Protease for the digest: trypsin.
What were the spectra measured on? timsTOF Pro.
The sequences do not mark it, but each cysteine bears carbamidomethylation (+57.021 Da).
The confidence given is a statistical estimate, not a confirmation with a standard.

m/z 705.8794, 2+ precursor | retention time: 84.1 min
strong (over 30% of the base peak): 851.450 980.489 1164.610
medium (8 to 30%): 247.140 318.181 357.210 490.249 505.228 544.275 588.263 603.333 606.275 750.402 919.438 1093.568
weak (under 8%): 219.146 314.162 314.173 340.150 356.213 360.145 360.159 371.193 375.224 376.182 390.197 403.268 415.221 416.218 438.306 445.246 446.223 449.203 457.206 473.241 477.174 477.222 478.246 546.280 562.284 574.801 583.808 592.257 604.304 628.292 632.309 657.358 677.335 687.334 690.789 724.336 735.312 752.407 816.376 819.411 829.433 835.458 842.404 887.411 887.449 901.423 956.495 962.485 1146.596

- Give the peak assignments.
  y10: 1164.610
y8: 980.489
y7: 851.450
y5: 603.333
b3: 318.181
y9: 1093.568
y6: 750.402
b2: 247.140
y3-H2O: 357.210
y4: 490.249
int. FIDE: 505.228
y3: 375.224
y8-H2O: 962.485
y10-H2O: 1146.596
a2: 219.146

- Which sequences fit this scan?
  {"FVAIETFIDEVK": "confident"}

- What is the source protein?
  Si:ch211-76l23.4 (A0A8K9UQL0, Oncorhynchus mykiss), residues 114 to 125; the same sequence is also encoded elsewhere (other genes: 3).